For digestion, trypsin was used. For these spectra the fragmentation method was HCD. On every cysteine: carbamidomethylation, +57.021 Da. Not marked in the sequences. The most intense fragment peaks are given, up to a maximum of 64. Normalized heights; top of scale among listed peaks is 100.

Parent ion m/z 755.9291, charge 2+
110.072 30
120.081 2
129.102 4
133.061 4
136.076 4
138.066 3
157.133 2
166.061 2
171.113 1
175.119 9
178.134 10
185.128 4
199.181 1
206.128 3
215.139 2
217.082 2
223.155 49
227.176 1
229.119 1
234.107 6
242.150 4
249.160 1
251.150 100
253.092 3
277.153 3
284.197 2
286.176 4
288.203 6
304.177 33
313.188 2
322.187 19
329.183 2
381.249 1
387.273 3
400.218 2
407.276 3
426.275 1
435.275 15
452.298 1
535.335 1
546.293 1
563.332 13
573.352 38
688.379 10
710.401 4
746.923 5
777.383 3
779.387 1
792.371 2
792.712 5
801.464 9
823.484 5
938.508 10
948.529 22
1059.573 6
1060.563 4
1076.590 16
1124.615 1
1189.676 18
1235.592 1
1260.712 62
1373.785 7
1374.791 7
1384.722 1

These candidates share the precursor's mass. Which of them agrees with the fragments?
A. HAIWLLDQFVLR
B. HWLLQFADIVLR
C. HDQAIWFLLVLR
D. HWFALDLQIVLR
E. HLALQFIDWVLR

HLALQFIDWVLR, choice E.

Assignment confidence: 99%
Labelled peaks: [(175.119, "y1+"), (288.203, "y2+"), (387.273, "y3+"), (573.352, "y4+"), (688.379, "y5+"), (801.464, "y6+"), (948.529, "y7+"), (1076.590, "y8+"), (1189.676, "y9+"), (1260.712, "y10+"), (1373.785, "y11+"), (251.150, "b2+"), (322.187, "b3+"), (435.275, "b4+"), (563.332, "b5+"), (710.401, "b6+"), (823.484, "b7+"), (938.508, "b8+"), (1059.573, "y8-NH3+"), (304.177, "b3-H2O+"), (223.155, "a2+"), (407.276, "a4+"), (535.335, "a5+"), (746.923, "prec-H2O++"), (157.133, "internal-LA-CO"), (185.128, "internal-LA"), (229.119, "internal-ID"), (242.150, "internal-LQ"), (313.188, "internal-ALQ"), (426.275, "internal-LALQ"), (110.072, "immonium H"), (120.081, "immonium F"), (1374.791, "y11+ isotope")]